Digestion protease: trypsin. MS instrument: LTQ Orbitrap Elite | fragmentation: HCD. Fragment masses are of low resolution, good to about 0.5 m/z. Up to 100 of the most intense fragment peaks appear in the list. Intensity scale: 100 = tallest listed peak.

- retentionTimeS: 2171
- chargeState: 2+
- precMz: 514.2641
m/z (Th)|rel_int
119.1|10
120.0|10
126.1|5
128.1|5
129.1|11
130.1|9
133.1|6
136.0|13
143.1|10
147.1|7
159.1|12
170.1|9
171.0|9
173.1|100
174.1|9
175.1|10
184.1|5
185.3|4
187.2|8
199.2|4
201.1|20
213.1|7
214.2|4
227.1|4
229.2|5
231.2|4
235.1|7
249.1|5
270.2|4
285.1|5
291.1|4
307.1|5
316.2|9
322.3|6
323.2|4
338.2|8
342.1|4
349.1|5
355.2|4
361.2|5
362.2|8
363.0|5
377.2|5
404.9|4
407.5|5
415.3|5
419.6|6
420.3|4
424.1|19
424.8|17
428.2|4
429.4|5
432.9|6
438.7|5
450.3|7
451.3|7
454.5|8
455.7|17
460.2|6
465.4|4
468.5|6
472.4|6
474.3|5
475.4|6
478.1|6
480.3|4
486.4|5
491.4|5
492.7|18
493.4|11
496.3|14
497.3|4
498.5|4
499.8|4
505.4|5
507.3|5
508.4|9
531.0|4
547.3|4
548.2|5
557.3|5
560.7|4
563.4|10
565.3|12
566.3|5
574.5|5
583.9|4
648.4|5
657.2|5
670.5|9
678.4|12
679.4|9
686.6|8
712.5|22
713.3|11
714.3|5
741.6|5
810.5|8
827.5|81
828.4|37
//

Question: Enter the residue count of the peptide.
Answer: Peptide length = 8 residues.

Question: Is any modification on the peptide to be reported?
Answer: No, none to report.

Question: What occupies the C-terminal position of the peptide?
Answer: R, arginine.

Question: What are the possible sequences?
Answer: SIDFNLYR (99%)

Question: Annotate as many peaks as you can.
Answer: imm(F) (120.0), imm(Y) (136.0), a2 (173.1), y1 (175.1), b2 (201.1), b3 (316.2), y2 (338.2), y3 (451.3), y4 (565.3), y4 iso1 (566.3), y5 (712.5), y5 iso1 (713.3), y6 (827.5), y6 iso1 (828.4)

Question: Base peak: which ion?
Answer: The peak at m/z 173.1 comes from a2, that is, the first 2 residues (SI), charge 1+, minus CO.

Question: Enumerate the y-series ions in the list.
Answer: y1, y2, y3, y4, y5 and y6.

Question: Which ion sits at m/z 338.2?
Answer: The peak at m/z 338.2 is the ion y2, which here means the last 2 residues (YR), charge 1+.

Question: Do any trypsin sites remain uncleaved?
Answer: None were missed.